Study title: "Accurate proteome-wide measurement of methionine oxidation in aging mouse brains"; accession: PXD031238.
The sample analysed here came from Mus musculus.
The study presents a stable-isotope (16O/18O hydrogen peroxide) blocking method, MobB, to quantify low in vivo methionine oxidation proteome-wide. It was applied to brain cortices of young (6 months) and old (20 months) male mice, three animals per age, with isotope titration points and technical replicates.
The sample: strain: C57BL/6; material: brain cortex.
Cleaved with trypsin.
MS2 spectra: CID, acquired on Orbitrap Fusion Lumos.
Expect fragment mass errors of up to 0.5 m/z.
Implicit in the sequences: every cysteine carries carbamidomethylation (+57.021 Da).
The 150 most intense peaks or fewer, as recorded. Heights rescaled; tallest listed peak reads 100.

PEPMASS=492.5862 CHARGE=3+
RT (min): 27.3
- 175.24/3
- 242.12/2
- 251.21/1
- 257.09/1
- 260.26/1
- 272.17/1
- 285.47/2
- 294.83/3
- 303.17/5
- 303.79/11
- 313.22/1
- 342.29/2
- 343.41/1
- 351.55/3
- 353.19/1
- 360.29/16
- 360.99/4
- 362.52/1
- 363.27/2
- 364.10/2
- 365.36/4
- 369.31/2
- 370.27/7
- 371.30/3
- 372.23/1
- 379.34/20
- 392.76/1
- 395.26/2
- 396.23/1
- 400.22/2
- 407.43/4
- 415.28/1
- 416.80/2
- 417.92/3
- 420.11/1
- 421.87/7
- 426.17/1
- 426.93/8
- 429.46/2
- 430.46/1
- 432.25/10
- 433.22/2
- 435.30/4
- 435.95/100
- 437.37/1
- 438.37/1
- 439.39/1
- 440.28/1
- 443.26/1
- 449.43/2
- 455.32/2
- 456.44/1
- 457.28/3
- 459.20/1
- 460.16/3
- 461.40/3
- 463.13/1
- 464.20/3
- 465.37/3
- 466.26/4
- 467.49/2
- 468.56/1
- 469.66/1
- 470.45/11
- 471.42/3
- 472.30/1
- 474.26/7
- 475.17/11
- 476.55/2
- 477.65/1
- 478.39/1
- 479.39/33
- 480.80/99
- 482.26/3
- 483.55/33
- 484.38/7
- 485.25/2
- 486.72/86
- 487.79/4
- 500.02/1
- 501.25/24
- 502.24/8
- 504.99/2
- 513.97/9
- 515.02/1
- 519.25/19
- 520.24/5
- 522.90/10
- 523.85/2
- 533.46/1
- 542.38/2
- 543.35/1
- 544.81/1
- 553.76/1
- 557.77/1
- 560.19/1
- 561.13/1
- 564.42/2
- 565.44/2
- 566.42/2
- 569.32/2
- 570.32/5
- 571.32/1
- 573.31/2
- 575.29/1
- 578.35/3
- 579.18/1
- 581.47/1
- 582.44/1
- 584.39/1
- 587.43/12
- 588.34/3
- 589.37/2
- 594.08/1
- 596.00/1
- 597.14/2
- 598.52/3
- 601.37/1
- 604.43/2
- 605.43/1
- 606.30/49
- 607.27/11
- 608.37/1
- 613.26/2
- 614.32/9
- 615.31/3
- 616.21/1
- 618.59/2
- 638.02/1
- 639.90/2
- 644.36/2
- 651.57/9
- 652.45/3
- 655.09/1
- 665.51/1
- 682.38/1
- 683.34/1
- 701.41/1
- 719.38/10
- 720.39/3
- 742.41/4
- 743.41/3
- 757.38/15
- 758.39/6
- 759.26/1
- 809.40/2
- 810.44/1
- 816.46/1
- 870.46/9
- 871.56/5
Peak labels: 432.25 (y3), 519.25 (y4), 606.30 (y5), 303.79 (y5^2+), 719.38 (y6), 360.29 (y6^2+), 416.80 (y7^2+), 644.36 (b6), 757.38 (b7), 379.34 (b7^2+), 870.46 (b8), 435.95 (b8^2+), 479.39 (b9^2+), 522.90 (b10^2+), 587.43 (b11^2+), 501.25 (y4-18), 426.93 (b8-18^2+), 470.45 (b9-18^2+), 513.97 (b10-18^2+), 651.57 (y11^2+ or b12^2+), 486.72 (p-18^3+), 433.22 (y3 13C), 520.24 (y4 13C), 607.27 (y5 13C), 720.39 (y6 13C), 758.39 (b7 13C), 871.56 (b8 13C)
Best match: SSRPDTLLSSEQR
Match confidence: secure
Could also be: none
Modified residues: none
Formula: C59H102N20O24
Precursor mass error: -0.6 ppm
Intensity explained: 55%
Bond coverage: 6 of 12
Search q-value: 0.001
Organism: Mus musculus
Residues whose order the peaks leave open: S1-T6, Q12-R13